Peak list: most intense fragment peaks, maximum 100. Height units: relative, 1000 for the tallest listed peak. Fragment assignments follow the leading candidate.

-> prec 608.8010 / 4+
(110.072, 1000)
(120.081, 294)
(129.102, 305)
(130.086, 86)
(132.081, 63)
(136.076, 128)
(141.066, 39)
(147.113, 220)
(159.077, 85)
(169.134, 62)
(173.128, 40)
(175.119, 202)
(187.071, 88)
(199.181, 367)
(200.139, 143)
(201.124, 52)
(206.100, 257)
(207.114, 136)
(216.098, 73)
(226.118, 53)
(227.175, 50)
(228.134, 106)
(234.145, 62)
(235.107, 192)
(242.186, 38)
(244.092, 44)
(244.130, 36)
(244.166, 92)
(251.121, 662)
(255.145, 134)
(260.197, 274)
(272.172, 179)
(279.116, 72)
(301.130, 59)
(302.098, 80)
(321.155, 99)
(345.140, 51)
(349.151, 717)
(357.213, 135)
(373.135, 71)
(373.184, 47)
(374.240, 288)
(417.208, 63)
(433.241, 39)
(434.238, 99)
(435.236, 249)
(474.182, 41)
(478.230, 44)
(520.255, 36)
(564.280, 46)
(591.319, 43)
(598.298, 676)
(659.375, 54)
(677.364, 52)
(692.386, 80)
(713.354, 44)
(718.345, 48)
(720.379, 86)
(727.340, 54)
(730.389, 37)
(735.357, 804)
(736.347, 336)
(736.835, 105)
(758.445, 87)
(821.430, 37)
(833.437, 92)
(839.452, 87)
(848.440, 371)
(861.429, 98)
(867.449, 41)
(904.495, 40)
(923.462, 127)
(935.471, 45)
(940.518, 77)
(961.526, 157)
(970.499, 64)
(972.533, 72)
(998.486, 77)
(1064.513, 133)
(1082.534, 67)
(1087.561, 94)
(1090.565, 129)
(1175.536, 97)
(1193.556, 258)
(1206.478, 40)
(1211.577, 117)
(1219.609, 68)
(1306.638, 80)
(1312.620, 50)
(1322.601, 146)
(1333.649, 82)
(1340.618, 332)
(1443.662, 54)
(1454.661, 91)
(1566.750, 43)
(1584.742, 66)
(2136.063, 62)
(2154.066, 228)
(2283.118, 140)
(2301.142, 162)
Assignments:
y1+ +R	175.119
y2+ +P	272.172
y3+ +Y	435.236
y4+ +Y	598.298
y5+ +H	735.357
y6+ +I	848.440
y7+ +I	961.526
y8+ +E	1090.565
y9+ +E	1219.609
y10+ +N	1333.649
y17+	2154.066
y18+ +F	2301.142
b2+ +MF	279.116
b7+	861.429
b8+ +H	998.486
b13+	1584.742
y2-NH3+	255.145
y17-H2O+	2136.063
y18-H2O+	2283.118
a2+	251.121
a7+	833.437
II-CO internal	199.181
FS-CO internal	207.114
TN internal	216.098
II internal	227.175
FS internal	235.107
NE internal	244.092
HY internal	301.130
TNE internal	345.140
NEE internal	373.135
SER internal	373.184
TNEE internal	474.182
imm. H	110.072
imm. F	120.081
imm. Y	136.076
Candidates:
1. MFSERPLHTNEEIIHYYPR (0.99)
Chemical formula: C110H162N30O31S
Monoisotopic mass: 2431.1743 Da
Precursor error: +0.2 ppm
Explained intensity: 51%
Backbone bonds with an ion: 14 of 18
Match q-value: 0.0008
Residues the ladder does not order: S3-L7

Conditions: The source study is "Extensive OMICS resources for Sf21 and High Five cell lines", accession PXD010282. Organisms in this study: Spodoptera frugiperda and Trichoplusia ni. Sample conditions: strain: Sf21; material: cells; extract: tryptic peptides, high pH reversed-phase prefractionated; method: MaxQuant Andromeda peak list, HCD FTMS. Cleaved with trypsin. These are deconvoluted peaks, so an ion of higher charge, the precursor included, can appear at its 1+ m/z.